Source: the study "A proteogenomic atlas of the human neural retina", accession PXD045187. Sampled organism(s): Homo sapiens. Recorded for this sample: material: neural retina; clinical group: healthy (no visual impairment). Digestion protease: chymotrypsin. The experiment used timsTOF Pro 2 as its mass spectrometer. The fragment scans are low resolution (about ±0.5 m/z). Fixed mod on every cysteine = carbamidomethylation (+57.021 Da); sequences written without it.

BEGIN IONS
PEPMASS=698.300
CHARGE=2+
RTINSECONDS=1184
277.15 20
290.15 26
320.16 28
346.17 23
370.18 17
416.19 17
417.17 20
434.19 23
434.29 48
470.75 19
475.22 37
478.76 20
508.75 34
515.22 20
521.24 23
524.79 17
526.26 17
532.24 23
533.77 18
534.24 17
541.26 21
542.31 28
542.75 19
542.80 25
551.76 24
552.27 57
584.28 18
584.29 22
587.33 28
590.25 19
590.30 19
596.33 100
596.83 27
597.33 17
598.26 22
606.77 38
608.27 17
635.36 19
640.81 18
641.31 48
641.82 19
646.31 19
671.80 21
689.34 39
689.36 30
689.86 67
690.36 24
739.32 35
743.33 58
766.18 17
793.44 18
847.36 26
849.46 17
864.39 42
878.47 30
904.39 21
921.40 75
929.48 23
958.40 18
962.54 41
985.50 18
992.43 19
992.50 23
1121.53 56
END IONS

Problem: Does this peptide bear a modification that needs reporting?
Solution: Nope.

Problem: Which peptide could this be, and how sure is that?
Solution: SMANAGPNTNGSQF
Certainty: 0.99

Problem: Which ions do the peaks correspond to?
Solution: 277.15 y2-17, 290.15 b3, 475.22 b5, 515.22 b6-17, 532.24 b6, 534.24 y5-18, 552.27 y5, 689.34 p-18^2, 743.33 b8, 847.36 y8-17, 864.39 y8, 904.39 y9-17, 921.40 y9, 958.40 b10, 992.50 y10